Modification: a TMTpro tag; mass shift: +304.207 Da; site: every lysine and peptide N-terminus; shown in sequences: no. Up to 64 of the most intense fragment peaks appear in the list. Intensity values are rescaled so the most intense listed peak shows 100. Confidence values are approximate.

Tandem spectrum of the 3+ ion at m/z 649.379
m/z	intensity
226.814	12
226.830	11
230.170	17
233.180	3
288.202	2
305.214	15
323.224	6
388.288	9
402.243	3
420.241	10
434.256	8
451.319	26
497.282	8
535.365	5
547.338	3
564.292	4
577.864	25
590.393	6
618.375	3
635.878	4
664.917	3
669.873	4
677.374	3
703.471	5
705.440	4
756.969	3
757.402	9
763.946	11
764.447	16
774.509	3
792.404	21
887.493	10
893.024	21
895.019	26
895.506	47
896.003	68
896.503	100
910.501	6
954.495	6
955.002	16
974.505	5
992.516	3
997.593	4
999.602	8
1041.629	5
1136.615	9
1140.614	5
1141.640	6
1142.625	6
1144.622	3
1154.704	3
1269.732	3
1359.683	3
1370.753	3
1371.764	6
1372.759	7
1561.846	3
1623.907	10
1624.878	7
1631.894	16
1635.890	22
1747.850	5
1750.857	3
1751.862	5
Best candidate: DSGLDISYALRK, probability 0.99
Modified residues: only the fixed ones | Formula: C74[13C]14H146N18[15N]4O26 | Backbone bonds with an ion: 7 of 11 | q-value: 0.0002 | Neutral mass: 1945.115 Da | Residues the ladder does not order: S2-G3, Y8-R11
Fragment assignments:
y1: 451.319
y6: 1041.629
y7: 1154.704
y7^2: 577.864
y8: 1269.732
y11^2: 763.946
b1: 420.241
b3: 564.292
b4: 677.374
b5: 792.404
b7: 992.516
y2-NH3: 590.393
y3-NH3: 703.471
y4-NH3: 774.509
b6-H2O: 887.493
b7-H2O: 974.505
cleaved tag: 305.214
y11^2 iso1: 764.447

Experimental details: The digesting enzyme was trypsin. MS instrument: Orbitrap Fusion Lumos.